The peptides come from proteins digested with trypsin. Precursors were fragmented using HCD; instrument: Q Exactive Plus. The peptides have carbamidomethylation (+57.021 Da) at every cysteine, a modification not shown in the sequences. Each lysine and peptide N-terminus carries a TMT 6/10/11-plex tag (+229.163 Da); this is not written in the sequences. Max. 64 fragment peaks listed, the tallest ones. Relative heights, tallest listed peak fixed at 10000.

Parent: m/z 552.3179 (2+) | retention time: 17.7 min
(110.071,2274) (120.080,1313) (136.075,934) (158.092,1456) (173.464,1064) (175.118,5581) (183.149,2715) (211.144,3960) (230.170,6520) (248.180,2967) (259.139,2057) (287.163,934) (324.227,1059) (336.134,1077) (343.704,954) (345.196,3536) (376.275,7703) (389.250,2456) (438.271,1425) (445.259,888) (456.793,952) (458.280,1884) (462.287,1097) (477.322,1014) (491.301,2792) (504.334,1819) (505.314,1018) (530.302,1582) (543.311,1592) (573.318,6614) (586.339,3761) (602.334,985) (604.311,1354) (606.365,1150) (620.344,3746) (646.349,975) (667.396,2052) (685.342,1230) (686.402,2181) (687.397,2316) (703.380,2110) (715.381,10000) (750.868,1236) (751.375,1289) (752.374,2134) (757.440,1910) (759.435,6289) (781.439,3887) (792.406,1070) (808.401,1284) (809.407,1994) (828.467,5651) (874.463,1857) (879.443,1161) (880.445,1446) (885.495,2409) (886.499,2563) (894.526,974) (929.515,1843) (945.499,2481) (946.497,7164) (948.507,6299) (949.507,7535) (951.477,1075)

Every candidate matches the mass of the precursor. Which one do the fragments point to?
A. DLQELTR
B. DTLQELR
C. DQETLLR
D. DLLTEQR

Option: A; peptide: DLQELTR. Matching the b and y ions to the spectrum gives 10 for A, 5 for B, 4 for C and 6 for D.

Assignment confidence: 0.99
Peaks accounted for: 158.09: y1-NH3, 175.12: y1, 230.17: cleaved tag, 259.14: y2-NH3, 345.20: b1, 389.25: y3, 458.28: b2, 543.31: prec-H2O++, 586.34: b3, 646.35: y5, 715.38: b4, 759.44: y6, 828.47: b5, 929.52: b6